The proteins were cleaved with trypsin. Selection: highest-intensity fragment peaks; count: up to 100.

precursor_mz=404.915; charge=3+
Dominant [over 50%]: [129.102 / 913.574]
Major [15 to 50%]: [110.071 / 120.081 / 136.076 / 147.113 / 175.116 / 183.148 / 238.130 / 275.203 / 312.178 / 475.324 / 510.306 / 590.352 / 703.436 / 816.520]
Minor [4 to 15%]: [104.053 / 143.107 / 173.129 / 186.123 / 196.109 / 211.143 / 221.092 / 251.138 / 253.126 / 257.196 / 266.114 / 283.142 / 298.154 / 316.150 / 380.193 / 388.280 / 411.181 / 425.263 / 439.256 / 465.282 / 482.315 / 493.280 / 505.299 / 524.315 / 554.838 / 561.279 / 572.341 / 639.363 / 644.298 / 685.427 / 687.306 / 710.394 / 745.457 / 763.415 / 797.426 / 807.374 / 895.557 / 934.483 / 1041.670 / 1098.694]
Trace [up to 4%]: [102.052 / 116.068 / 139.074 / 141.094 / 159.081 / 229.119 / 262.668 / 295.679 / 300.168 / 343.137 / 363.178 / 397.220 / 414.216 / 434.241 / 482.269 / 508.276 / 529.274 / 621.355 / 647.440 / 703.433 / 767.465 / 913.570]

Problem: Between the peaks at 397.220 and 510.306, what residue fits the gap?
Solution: Measured gap 113.086 versus residue mass 113.084: a match to leucine or isoleucine (L/I).

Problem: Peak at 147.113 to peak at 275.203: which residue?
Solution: The interval measures 128.090 and matches lysine (K), residue mass 128.095.

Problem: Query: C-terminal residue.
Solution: Lysine (K).

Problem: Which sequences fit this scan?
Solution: NGKPILDSIKK
Confidence: high, 99%
Runners-up: n/a

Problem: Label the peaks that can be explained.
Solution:
  147.11 y1
  275.20 y2
  475.32 y4
  590.35 y5
  295.68 y5++
  703.44 y6
  816.52 y7
  913.57 y8
  1041.67 y9
  1098.69 y10
  300.17 b3
  397.22 b4
  510.31 b5
  129.10 y1-H2O
  257.20 y2-H2O
  572.34 y5-H2O
  685.43 y6-H2O
  895.56 y8-H2O
  283.14 b3-NH3
  380.19 b4-NH3
  493.28 b5-NH3
  316.15 LDS internal
  439.26 PILD internal

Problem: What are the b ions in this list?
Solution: b3, b4 and b5.

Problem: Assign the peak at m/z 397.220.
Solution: The peak at m/z 397.220 is assigned to b4, which represents the first 4 residues (NGKP), charge 1+.

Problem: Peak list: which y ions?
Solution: y1, y2, y4, y5, y6, y7, y8, y9 and y10.